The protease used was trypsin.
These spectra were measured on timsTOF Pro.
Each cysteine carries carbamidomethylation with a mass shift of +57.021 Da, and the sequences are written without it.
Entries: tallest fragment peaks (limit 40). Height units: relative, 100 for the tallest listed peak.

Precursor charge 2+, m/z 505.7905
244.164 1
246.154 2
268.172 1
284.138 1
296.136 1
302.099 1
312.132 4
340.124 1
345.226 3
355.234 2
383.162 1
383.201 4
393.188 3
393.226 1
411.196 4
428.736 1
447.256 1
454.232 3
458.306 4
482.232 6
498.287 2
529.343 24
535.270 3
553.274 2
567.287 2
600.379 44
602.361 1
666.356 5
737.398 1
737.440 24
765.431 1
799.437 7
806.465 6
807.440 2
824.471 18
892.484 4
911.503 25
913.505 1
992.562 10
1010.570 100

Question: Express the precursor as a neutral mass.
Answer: In daltons, 1009.566, from (m/z − 1.00728) × 2.

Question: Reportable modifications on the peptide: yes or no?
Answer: No modifications to list.

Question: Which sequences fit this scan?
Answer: VSSHAALVAR
Confidence: high

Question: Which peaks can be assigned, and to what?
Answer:
  1010.570 precursor
  600.379 y6
  911.503 y9
  737.440 y7
  529.343 y5
  824.471 y8
  806.465 y8-H2O
  482.232 b5
  666.356 b7
  458.306 y4
  383.201 a4
  411.196 b4
  535.270 b6-H2O
  345.226 y3
  393.188 b4-H2O
  553.274 b6
  246.154 y2
  807.440 y8-NH3
  355.234 int. AALV
  765.431 b8
  447.256 y9-H2O²⁺
  296.136 int. SHA
  393.226 int. HAAL

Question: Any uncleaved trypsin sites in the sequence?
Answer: Missed cleavages: none.

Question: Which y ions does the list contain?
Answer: y2, y3, y4, y5, y6, y7, y8 and y9.